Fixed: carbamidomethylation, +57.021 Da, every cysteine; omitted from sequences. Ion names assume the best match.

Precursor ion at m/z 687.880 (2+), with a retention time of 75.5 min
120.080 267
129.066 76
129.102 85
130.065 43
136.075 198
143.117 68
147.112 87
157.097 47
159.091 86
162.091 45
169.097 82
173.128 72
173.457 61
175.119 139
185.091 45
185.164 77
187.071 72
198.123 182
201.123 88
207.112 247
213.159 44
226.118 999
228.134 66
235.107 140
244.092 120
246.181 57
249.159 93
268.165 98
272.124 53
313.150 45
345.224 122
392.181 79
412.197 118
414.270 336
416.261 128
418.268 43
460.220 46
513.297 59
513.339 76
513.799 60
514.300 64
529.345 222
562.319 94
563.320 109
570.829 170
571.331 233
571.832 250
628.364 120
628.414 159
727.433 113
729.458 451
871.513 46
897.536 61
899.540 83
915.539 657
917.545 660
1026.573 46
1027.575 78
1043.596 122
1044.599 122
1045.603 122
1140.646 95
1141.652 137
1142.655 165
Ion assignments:
mz,ion
175.119,y1
345.224,y3
416.261,y4
529.345,y5
628.414,y6
729.458,y7
915.539,y8
1043.596,y9
1140.646,y10
570.829,y10++
235.107,b2
460.220,b4
897.536,y8-H2O
1026.573,y9-NH3
513.297,y9-H2O++
562.319,y10-NH3++
207.112,a2
313.150,SPQ internal
412.197,PQW internal
120.080,imm(F)
159.091,imm(W)
513.799,y9-H2O++ M+1
514.300,y9-H2O++ M+2
571.331,y10++ M+1
571.832,y10++ M+2
1044.599,y9 M+1
1045.603,y9 M+2
Possible sequences: {"FSPQWTVLAGLR": "99%"}
PTMs: none; Elemental formula: C65H99N17O16; Monoisotopic mass: 1373.7456 Da; Share of listed intensity explained: 47%; Cleavages seen: 9 of 11; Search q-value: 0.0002; Stretches of unproven order: F1-S2, G10-L11

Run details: Digestion protease: trypsin. Instrument: Orbitrap Fusion (fragmentation by HCD).